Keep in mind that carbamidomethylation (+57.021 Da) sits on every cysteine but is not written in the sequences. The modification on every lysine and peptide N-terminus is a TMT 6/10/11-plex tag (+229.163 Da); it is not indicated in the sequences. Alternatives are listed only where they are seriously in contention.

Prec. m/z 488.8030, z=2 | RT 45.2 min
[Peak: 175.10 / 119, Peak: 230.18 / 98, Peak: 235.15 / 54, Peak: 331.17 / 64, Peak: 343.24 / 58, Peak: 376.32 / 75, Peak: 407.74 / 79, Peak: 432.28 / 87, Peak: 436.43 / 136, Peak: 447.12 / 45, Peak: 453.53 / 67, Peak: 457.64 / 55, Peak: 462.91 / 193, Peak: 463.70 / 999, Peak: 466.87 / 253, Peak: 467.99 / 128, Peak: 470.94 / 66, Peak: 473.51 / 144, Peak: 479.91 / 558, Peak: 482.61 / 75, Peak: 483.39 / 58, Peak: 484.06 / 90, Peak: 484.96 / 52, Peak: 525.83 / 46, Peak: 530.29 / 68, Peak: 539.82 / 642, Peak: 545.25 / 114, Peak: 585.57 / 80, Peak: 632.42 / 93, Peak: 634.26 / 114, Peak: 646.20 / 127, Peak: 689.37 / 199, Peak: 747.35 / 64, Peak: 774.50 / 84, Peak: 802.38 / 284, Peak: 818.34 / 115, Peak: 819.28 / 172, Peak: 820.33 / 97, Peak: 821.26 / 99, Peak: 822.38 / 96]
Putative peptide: TTLSGLR (99%)
PTMs: only the fixed ones
Theoretical neutral mass: 975.5916 Da
Precursor error: -0.1 ppm
Bond coverage: 4 of 6
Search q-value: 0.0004
Species: Mus musculus
Measured neutral mass: 975.591 Da
Stretches of unproven order: T2-S4
Assignments: 175.10 is y1, 331.17 is b1, 432.28 is b2 or y4, 479.91 is p-H2O²⁺, 545.25 is b3 or y5, 632.42 is b4, 646.20 is y6, 689.37 is b5, 774.50 is a6, 802.38 is b6

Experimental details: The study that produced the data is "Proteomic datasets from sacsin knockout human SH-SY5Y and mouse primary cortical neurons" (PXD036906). Derived from Mus musculus. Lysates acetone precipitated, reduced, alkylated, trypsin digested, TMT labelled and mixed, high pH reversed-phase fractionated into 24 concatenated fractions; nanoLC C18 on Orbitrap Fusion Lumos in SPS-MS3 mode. The protease used was trypsin. Fragmentation used: CID. Fragments were measured at unit resolution, so match them within 0.5 m/z.